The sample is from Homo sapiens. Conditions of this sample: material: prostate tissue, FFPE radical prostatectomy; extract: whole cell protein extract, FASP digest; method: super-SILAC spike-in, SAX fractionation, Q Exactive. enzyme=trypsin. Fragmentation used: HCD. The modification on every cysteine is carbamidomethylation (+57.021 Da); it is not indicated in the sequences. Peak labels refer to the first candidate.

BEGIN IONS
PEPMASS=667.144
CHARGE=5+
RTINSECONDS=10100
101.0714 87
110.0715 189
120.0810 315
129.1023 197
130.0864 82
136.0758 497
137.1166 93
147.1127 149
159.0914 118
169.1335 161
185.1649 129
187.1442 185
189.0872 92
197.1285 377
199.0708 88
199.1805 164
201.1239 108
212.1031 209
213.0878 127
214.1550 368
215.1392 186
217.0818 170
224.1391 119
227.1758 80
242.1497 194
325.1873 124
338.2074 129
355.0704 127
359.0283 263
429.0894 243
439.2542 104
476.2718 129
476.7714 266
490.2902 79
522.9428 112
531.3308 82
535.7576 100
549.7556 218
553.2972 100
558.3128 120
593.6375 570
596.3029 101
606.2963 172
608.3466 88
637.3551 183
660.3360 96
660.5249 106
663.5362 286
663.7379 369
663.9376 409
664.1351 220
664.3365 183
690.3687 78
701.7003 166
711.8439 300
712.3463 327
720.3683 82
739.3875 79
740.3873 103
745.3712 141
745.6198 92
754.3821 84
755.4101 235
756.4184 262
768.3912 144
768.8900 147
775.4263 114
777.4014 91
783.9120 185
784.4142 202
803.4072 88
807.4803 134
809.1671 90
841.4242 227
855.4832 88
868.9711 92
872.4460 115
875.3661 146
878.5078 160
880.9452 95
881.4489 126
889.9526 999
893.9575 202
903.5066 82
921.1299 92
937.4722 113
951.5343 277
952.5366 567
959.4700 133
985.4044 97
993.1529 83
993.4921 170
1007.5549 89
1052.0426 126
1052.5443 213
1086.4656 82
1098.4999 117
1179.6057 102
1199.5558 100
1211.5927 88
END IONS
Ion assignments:
- a1, 101.0714
- immonium H, 110.0715
- immonium F, 120.0810
- y1-H2O, 129.1023
- y1-NH3, 130.0864
- immonium Y, 136.0758
- y1, 147.1127
- internal LT-CO, 187.1442
- internal ST, 189.0872
- internal LT-H2O, 197.1285
- internal TD-H2O, 199.0708
- internal LL-CO, 199.1805
- internal PN, 212.1031
- internal PD, 213.0878
- a2, 214.1550
- internal LT, 215.1392
- internal TD, 217.0818
- b2-H2O, 224.1391
- internal LL, 227.1758
- b2, 242.1497
- internal LPN, 325.1873
- b3-NH3, 338.2074
- b4-NH3, 439.2542
- y4, 490.2902
- y13³⁺, 522.9428
- b9-H2O²⁺, 549.7556
- b5-H2O, 553.2972
- y15³⁺, 593.6375
- b10-H2O²⁺, 606.2963
- y5, 637.3551
- precursor-H2O⁵⁺, 663.5362
- precursor-NH3⁵⁺, 663.7379
- precursor-NH3⁵⁺ M+1, 663.9376
- precursor-NH3⁵⁺ M+2, 664.1351
- precursor-NH3⁵⁺ M+3, 664.3365
- y18³⁺, 701.7003
- b12-H2O²⁺, 711.8439
- b12-NH3²⁺, 712.3463
- y19³⁺, 739.3875
- y12²⁺, 740.3873
- b13-H2O²⁺, 768.3912
- b13-NH3²⁺, 768.8900
- b13²⁺, 777.4014
- y13²⁺, 783.9120
- y13²⁺ M+1, 784.4142
- y14²⁺, 841.4242
- y15-H2O²⁺, 880.9452
- y15-NH3²⁺, 881.4489
- y15²⁺, 889.9526
- y23³⁺, 921.1299
- y7, 937.4722
- y24³⁺, 959.4700
- y25³⁺, 993.1529
- y25³⁺ M+1, 993.4921
- y18²⁺, 1052.0426
- y18²⁺ M+1, 1052.5443
- b9-H2O, 1098.4999
- y9, 1179.6057
- b10-H2O, 1211.5927
Best hit: QLLTDFCTHLPNLPDSTAKEIYHFTLEK
Confidence: 99%
Other candidates: -
Modifications: only the fixed ones
Molecular formula: C151H231N37O46S
Theoretical neutral mass: 3330.6595 Da